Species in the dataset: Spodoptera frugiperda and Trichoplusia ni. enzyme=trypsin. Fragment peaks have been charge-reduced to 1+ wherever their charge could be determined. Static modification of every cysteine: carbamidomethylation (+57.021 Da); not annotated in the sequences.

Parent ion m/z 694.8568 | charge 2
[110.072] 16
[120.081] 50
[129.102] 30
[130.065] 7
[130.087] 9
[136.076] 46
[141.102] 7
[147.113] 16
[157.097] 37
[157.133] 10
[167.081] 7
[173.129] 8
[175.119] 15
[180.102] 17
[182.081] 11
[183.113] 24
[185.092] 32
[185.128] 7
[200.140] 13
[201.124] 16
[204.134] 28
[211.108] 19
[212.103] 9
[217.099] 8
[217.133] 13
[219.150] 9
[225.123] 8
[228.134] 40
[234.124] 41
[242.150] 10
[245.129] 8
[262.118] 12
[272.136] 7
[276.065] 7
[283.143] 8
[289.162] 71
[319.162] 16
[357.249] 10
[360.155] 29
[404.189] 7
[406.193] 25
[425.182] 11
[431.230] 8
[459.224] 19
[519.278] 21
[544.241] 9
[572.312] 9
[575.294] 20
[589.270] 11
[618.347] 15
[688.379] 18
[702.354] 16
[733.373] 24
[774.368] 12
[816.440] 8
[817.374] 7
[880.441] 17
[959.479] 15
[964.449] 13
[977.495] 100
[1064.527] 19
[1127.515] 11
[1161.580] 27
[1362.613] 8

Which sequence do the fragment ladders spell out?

The precursor is at m/z 694.8568, its charge is 2+, and its neutral mass is 1387.699 Da.

Reading from the C-terminal end, the y series starts at water plus a proton (19.018):
y1 147.113: +128.095 = K
y2 204.134: +57.021 = G
y3 319.162: +115.028 = a mass that would fit D
y4 406.193: +87.031 = S
y5 519.278: +113.085 = L/I
y6 618.347: +99.069 = V
y7 733.373: +115.026 = D
y8 880.441: +147.068 = F
y9 977.495: +97.054 = P
y10 1064.527: +87.032 = S
y11 1161.580: +97.053 = P
Interval from the last y ion to the full peptide (MH+): 227.13 = a gap, perhaps A + R, or L/I + N, or Q + V

What the steps support is <gap 227.13>PSPFDVLS<gap 115.028>GK; they leave the rest open. Leu and Ile weigh the same, so both are written L.

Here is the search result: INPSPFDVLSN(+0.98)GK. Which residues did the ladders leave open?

IN accounts for the 227.13 gap (calc. 227.127).
N(+0.98) accounts for the 115.028 gap (calc. 115.027).
Total: 1387.698 Da calculated, 1387.699 Da from the precursor.

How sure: 99%
Ion assignments: 120.081: immonium F | 129.102: y1-H2O | 130.087: y1-NH3 | 147.113: y1 | 200.140: a2 | 204.134: y2 | 211.108: b2-NH3 | 228.134: b2 | 319.162: y3 | 360.155: internal-PFD | 406.193: y4 | 459.224: internal-PFDV | 519.278: y5 | 544.241: internal-PSPFD | 572.312: internal-PFDVL | 618.347: y6 | 733.373: y7 | 880.441: y8 | 959.479: y9-H2O | 977.495: y9 | 1064.527: y10 | 1161.580: y11